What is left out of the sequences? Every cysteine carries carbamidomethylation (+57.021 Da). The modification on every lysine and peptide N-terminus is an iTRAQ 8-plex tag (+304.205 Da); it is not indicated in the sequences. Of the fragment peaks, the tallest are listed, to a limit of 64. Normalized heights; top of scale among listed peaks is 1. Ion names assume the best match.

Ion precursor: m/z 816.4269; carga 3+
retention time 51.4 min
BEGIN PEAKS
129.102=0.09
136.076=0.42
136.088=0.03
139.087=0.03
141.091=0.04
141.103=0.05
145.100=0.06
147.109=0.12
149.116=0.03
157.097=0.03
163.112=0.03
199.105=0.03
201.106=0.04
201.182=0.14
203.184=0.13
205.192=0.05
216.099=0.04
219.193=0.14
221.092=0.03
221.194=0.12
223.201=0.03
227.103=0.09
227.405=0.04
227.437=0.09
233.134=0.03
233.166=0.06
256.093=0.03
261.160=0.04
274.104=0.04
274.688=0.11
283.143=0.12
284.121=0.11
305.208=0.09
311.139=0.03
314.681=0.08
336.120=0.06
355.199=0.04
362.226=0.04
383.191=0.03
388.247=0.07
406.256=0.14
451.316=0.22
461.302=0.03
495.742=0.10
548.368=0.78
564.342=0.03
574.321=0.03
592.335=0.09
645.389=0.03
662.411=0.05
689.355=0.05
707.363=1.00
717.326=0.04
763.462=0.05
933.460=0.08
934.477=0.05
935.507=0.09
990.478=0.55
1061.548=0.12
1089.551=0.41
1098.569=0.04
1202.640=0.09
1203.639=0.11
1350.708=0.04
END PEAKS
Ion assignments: 451.32 [y1], 548.37 [y2], 274.69 [y2²⁺], 662.41 [y3], 763.46 [y4], 935.51 [y6], 1098.57 [y7], 406.26 [b1], 592.34 [b2], 707.36 [b3], 933.46 [b5], 990.48 [b6], 1089.55 [b7], 1202.64 [b8], 645.39 [y3-NH3], 574.32 [b2-H2O], 689.36 [b3-H2O], 564.34 [a2], 1061.55 [a7], 129.10 [GV-CO internal], 157.10 [GV internal], 199.11 [PE-CO internal], 221.09 [YG internal], 227.10 [PE internal], 233.17 [IF-CO internal], 256.09 [GDT-H2O internal], 261.16 [IF internal], 274.10 [GDT internal], 283.14 [FY-CO internal], 284.12 [PEG internal], 311.14 [FY internal], 336.12 [YGD internal], 383.19 [PEGV internal], 136.08 [immonium Y], 1203.64 [b8+i]
Proposed peptides:
* TWDPEGVIFYGDTNPK (99%)
Modifications: only the fixed ones
Formula: C99[13C]14H167N25[15N]2O33
Precursor mass error: -1.7 ppm
Intensity explained: 74%
Bond coverage: 13 of 15
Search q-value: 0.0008
Precursor neutral mass: 2446.259 Da
Order taken from the database: P4-E5, G11-D12

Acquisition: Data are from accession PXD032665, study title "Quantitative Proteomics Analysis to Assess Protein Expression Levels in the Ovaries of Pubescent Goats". Derived from Capra hircus. Conditions of this sample: strain: Anhui white goat; material: ovary; itraq mix: prepubertal and pubertal ovaries. Digestion enzyme: trypsin. Instrument of acquisition: Q Exactive HF.